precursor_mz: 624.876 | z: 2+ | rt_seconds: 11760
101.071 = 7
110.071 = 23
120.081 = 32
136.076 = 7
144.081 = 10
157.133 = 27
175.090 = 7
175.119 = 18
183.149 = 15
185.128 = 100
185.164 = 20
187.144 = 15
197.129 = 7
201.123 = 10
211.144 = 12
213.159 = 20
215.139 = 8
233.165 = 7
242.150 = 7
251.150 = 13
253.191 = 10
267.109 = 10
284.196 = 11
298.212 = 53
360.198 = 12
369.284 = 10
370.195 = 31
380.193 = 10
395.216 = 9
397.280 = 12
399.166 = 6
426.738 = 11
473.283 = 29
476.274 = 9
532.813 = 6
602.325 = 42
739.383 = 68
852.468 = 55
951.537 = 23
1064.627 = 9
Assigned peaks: y1 +R (175.119), y4 +GAG (360.198), y5 +L (473.283), y6 +E (602.325), y7 +H (739.383), y7^2 (370.195), y8 +L (852.468), y8^2 (426.738), y9 +V (951.537), y9^2 (476.274), y10 +L (1064.627), y10^2 (532.813), b2 +LA (185.128), b3 +L (298.212), b4 +V (397.280), a2 (157.133), a4 (369.284), internal-LV-28 (185.164), internal-LV (213.159), internal-LGA (242.150), internal-LH (251.150), internal-HE (267.109), internal-ALV (284.196), internal-LHE (380.193), Imm-H (110.071)
Shortlist: {"LALVLHELGAGR": "99%"}
Modifications: none | Formula: C56H97N17O15 | Calculated mass: 1247.7350 Da | Share of listed intensity explained: 80% | Source protein: Thymidine phosphorylase (TYMP, P19971) | Protein's organism: Homo sapiens | Precursor neutral mass: 1247.737 Da | Order not shown by the fragments: L1-A2, G9-G11

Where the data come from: The sample was prepared from Homo sapiens. Experimental condition: material: breast tumour tissue (FFPE) spiked with super-SILAC mix. Fragmented by HCD.